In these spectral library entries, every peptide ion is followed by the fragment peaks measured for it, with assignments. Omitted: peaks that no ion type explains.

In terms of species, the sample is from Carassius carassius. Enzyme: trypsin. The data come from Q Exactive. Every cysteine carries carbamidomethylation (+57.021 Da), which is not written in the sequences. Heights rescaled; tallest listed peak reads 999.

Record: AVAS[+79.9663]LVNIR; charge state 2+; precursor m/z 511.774
175.1190 82 y1
288.2045 64 y2
311.1711 269 b4-H3PO4
402.2414 98 y3
462.7822 146 p-H3PO4 2+
501.3128 401 y4
614.3969 999 y5
Confidence: 99%